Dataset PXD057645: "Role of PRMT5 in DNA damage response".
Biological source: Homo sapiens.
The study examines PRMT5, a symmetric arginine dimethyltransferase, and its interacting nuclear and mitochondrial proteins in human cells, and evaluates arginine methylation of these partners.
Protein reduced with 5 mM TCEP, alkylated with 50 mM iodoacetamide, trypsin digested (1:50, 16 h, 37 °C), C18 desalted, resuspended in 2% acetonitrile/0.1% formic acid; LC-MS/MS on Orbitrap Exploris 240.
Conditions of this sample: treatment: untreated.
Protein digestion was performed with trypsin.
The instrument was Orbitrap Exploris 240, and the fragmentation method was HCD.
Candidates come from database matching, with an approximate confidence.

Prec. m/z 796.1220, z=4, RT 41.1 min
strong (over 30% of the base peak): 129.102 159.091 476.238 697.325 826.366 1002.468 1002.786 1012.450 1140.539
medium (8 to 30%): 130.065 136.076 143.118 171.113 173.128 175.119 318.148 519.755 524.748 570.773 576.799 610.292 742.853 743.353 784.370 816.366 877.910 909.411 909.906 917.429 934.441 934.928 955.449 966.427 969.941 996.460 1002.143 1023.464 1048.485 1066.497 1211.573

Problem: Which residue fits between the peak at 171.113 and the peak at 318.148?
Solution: The gap equals 147.035 and corresponds to methionine (M) with oxidation, which has a residue mass of 147.035.

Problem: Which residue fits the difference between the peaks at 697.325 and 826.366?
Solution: The match is glutamate (E): gap 129.041, residue mass 129.043.

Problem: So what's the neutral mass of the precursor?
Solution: Result 3180.459 Da; calc: (m/z − 1.00728) × 4.

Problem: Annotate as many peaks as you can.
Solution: 175.119: y1 +R | 610.292: y5 | 697.325: y6 +S | 826.366: y7 +E | 1012.450: y8 +W | 1140.539: y9 +K | 570.773: y9^2+ | 1211.573: y10 +A | 742.853: y12^2+ +C(+57.02)L | 816.366: y13^2+ +M(+15.99) | 909.411: y14^2+ +W | 966.427: y15^2+ +N | 955.449: y24^3+ | 1023.464: y26^3+ +GM(+15.99) | 171.113: b2 +LG | 318.148: b3 +M(+15.99) | 1066.497: b10 | 784.370: y13-CH4SO^2+ | 1048.485: b10-H2O | 524.748: b10-H2O^2+ | 143.118: a2 | 136.076: imm. Y | 159.091: imm. W | 743.353: y12^2+ M+1 | 909.906: y14^2+ M+1

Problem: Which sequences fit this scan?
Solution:
1. LGM(+15.99)DGYRGISLANWM(+15.99)C(+57.02)LAKWESGYNTR | 99%

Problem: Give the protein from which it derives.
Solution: Lysozyme C (LYZ, P61626), residues 33 to 59.

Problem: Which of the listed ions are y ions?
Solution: y1, y5, y6, y7, y8, y9, y10, y12, y13, y14, y15, y24 and y26.

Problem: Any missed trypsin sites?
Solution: The enzyme failed to cut after R7 and K19, giving a count of 2.

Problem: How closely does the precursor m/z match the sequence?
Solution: The theoretical m/z is 796.1218, which gives an error of +0.3 ppm.